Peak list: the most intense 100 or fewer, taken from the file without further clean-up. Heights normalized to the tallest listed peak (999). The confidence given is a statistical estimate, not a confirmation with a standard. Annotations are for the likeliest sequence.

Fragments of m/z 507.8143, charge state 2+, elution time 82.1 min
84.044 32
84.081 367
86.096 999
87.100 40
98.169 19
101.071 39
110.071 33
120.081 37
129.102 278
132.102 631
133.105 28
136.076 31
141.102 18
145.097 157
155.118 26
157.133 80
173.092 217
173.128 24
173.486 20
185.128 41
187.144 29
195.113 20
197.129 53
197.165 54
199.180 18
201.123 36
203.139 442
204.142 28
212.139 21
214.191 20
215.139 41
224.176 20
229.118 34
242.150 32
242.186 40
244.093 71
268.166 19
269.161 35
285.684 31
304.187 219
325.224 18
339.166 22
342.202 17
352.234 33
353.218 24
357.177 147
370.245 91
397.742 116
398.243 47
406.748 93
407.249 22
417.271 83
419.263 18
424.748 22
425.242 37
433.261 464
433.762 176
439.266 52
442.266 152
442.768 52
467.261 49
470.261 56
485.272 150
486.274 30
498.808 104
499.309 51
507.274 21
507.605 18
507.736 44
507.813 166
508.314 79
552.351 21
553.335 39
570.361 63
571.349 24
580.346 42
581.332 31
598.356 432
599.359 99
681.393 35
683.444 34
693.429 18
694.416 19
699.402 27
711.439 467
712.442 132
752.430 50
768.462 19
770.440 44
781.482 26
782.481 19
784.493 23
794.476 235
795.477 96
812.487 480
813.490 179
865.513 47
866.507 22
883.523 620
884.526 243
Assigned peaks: y1 +L = 132.102; y2 +A = 203.139; y3 +T = 304.187; y4 +I = 417.271; b2 +KL = 242.186; b3 +Q = 370.245; b4 +D = 485.272; b5 +I = 598.356; b6 +I = 711.439; b7 +T = 812.487; b7++ = 406.748; b8 +A = 883.523; b8++ = 442.266; y2-H2O = 185.128; b2-H2O = 224.176; b3-H2O = 352.234; b3-NH3 = 353.218; b4-H2O = 467.261; b5-H2O = 580.346; b5-NH3 = 581.332; b6-H2O = 693.429; b6-NH3 = 694.416; b7-H2O = 794.476; b7-H2O++ = 397.742; b8-H2O = 865.513; b8-H2O++ = 433.261; a2 = 214.191; a5 = 570.361; a6 = 683.444; a7 = 784.493; prec-H2O++ = 498.808; prec++ = 507.813; int(TA-CO) = 145.097; int(TA) = 173.092; int(IT-CO) = 187.144; int(IT-H2O) = 197.129; int(DI-CO) = 201.123; int(IT) = 215.139; int(DI) = 229.118; int(LQ) = 242.150; int(QD) = 244.093; int(DII) = 342.202; int(LQD) = 357.177; int(LQDI) = 470.261; immonium Q-NH3 = 84.044; immonium K-NH3 = 84.081; immonium L/I = 86.096; immonium Q = 101.071; immonium L/I iso1 = 87.100; y1 iso1 = 133.105; y2 iso1 = 204.142; b7-H2O++ iso1 = 398.243; b7++ iso1 = 407.249; b8-H2O++ iso1 = 433.762; b8++ iso1 = 442.768; b4 iso1 = 486.274; prec-H2O++ iso1 = 499.309; prec++ iso1 = 508.314; b5 iso1 = 599.359; b6 iso1 = 712.442; b7-H2O iso1 = 795.477; b7 iso1 = 813.490; b8 iso1 = 884.526
Top hit: KLQDIITAL [99%]
PTMs: none | Theoretical neutral mass: 1013.6121 Da | Matched intensity: 87% | Cleavages seen: 7 of 8 | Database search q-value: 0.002 | Protein's organism: Homo sapiens | Measured neutral mass: 1013.614 Da

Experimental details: Species sampled: Homo sapiens. The study characterises the HLA class I immunopeptidome of an Ewing sarcoma cell line expressing HLA-A*02:01 to find presented epitopes of the tumour-associated antigen LOXHD1. Cells were analysed before and after interferon gamma exposure, and the eluted peptides were fractionated into pools before LC-MS. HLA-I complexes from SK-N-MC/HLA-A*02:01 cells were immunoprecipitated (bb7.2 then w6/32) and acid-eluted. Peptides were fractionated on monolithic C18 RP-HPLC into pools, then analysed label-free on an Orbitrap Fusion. The sample: run type: fraction series; strain: SK-N-MC expressing HLA-A*02:01; material: cells; health: Ewing sarcoma; treatment: interferon gamma; dose: 100 IU/mL; time: 24 h; extract: HLA class I peptides (bb7.2 immunoprecipitation); fraction: 7. The spectra come from peptides that were not subjected to protease digestion. Which instrument and fragmentation? Orbitrap Fusion and HCD.